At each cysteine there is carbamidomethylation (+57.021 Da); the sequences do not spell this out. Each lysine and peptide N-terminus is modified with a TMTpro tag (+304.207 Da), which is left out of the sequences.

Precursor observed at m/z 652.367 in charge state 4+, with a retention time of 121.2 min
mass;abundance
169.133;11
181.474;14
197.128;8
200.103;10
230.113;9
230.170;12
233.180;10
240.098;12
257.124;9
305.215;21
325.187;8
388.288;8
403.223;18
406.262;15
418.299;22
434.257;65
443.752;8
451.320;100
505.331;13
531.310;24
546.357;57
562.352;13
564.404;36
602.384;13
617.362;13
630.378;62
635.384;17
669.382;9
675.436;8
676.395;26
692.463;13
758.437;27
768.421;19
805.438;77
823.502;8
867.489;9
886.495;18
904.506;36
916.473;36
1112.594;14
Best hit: EPVQQLTQAQVEQMQLK
Est. probability: 99%
Other candidates: none found
Chemical formula: C101[13C]14H194N26[15N]4O35S
Share of listed intensity explained: 51%
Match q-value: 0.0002
Observed mass: 2605.439 Da
Interpreted peaks:
  169.133 PV-CO internal
  197.128 PV internal
  200.103 QA internal
  230.113 TQ internal
  257.124 QQ internal
  305.215 intact tag
  325.187 PVQ internal
  406.262 a1+
  434.257 b1+
  451.320 y1+
  531.310 b2+
  564.404 y2+
  602.384 a3+
  630.378 b3+
  675.436 y3-NH3+
  692.463 y3+
  758.437 b4+
  823.502 y4+
  886.495 b5+

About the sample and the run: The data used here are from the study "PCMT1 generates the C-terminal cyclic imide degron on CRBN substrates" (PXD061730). The study's record names Homo sapiens and Mus musculus. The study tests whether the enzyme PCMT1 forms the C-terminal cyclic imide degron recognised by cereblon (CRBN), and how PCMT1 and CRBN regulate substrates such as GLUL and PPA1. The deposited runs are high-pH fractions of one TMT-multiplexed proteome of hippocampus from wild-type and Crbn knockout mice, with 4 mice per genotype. The sample: run type: fraction series; material: hippocampus; tmt channels: wild type and Crbn knockout mice (4 each); fraction: 10. Cleavage enzyme: trypsin. Instrument = Orbitrap Eclipse; fragmentation = HCD.